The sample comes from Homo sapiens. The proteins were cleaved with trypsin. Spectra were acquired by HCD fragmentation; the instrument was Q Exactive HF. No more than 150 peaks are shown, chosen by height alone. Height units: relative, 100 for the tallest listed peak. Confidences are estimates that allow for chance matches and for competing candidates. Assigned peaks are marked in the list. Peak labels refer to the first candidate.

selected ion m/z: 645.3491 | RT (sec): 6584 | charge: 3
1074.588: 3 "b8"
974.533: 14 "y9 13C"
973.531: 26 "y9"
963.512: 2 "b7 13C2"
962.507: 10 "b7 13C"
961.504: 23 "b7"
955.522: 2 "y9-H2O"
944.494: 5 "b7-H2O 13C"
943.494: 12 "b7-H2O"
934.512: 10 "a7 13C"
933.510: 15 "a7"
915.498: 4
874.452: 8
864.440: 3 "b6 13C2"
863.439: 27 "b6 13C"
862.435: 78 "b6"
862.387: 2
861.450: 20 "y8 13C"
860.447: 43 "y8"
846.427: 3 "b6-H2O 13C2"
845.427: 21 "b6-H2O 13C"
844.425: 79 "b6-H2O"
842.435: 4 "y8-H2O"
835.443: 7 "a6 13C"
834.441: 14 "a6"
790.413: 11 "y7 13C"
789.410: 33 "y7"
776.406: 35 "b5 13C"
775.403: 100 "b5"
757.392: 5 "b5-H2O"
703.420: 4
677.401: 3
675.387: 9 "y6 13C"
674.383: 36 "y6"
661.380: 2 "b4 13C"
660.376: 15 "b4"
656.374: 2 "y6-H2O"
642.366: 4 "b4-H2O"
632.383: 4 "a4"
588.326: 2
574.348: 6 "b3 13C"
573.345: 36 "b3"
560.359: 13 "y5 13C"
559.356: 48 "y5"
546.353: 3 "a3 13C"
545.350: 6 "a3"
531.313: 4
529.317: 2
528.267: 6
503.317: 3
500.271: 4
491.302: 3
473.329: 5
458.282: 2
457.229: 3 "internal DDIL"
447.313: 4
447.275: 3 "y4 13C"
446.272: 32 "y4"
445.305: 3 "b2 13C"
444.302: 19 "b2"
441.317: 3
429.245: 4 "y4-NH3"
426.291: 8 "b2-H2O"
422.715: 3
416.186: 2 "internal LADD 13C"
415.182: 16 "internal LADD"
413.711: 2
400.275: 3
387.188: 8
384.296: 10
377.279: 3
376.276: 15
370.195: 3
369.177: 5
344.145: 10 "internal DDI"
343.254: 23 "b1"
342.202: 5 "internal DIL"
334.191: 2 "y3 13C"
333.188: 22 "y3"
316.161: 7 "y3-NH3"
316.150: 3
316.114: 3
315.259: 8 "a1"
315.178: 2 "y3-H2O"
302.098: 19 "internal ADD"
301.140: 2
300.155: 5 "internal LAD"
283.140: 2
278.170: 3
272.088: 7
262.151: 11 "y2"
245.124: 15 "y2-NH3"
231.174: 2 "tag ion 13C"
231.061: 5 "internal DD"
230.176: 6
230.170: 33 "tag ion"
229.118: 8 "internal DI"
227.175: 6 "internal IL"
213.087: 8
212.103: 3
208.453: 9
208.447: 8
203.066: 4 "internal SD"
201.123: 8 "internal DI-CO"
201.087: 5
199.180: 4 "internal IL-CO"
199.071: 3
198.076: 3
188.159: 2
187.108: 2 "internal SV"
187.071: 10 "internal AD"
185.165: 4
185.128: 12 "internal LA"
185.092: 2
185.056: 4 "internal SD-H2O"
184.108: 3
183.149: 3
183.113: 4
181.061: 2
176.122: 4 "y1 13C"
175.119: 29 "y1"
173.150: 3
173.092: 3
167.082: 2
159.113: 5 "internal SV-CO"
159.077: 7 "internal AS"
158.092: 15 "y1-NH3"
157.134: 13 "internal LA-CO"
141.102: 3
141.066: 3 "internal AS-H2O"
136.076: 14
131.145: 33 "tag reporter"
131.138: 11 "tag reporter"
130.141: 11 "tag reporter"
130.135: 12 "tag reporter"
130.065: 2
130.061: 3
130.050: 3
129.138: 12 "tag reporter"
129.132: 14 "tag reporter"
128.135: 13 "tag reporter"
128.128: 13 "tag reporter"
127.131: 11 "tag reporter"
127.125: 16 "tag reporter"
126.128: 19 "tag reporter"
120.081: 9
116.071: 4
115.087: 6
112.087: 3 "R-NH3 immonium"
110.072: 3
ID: (tmt)-LTESDSVLADDILASR
Estimated confidence: confident, 99%
Elemental formula: C79[13C]4H141N20[15N]O31; Calculated mass: 1933.0207 Da; Matched intensity: 84%; Bond coverage: 15 of 15; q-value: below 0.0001; Protein match: Serine/threonine-protein kinase LMTK2 (LMTK2, Q8IWU2); Protein's organism: Homo sapiens; Observed mass: 1933.025 Da; Residues the ladder does not order: none